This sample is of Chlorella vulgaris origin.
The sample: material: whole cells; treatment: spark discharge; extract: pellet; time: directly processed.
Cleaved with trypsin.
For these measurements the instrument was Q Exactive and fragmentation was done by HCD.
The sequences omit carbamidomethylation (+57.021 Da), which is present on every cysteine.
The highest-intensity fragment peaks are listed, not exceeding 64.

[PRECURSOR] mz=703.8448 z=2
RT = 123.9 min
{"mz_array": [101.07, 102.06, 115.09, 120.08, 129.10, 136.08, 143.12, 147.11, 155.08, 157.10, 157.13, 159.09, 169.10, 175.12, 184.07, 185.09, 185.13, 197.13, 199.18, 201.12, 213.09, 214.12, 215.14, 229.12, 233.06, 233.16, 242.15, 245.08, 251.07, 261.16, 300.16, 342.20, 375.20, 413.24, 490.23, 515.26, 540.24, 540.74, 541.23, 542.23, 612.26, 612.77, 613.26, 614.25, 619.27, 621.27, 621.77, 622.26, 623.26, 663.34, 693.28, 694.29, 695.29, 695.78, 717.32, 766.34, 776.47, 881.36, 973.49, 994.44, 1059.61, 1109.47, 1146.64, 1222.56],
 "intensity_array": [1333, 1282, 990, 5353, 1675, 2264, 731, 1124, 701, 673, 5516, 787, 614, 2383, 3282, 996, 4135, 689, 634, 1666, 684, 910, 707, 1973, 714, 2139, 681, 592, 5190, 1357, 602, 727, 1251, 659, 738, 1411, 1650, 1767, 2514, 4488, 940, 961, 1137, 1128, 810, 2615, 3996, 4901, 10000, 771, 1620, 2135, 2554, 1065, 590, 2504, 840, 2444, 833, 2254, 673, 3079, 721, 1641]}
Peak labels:
y1 +R 175.12
y3 +AE 375.20
y4 +D 490.23
y5 +E 619.27
y6 +F 766.34
y7 +D 881.36
y8 +L 994.44
y9 +D 1109.47
y10 +L 1222.56
b2 +AL 185.13
b4 +LD 413.24
a2 157.13
internal-LLD 342.20
Imm-E 102.06
Imm-F 120.08
First choice: ALLDLDFEDAER 0.99
Mods: none | Formula: C61H95N15O23 | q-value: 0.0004 | Measured neutral mass: 1405.675 Da | Order not fixed by the main ion series: A1-L2, A10-E11